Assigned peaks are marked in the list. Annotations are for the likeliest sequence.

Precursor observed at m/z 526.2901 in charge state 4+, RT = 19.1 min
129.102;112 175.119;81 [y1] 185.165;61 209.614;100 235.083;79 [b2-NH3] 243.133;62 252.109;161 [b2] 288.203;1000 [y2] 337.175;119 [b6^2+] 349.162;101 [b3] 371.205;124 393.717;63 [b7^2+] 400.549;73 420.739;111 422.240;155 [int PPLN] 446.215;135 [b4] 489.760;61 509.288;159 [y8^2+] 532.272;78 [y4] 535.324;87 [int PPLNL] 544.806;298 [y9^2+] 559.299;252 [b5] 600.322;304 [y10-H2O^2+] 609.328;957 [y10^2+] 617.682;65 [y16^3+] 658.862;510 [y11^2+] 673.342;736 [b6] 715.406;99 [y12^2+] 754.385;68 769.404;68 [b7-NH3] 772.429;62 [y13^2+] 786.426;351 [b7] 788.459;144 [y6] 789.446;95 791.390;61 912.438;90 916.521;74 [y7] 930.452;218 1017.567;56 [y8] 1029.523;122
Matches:
1) NHPPLNLVEATQKKEDIR [0.99]
Modifications: none | Chemical formula: C91H152N28O29 | Precursor error: +1.6 ppm | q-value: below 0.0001 | Protein's organism: Akkermansia muciniphila

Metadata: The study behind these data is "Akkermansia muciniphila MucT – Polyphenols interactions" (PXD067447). The sample comes from Akkermansia muciniphila ATCC BAA-835. Sample conditions: strain: MucT (ATCC BAA-835); material: cells; medium: basal medium; treatment: vehicle control; time: 12 h. Proteins were proteolysed with trypsin. Instrument used: Orbitrap Exploris 480. Fragmentation used: HCD.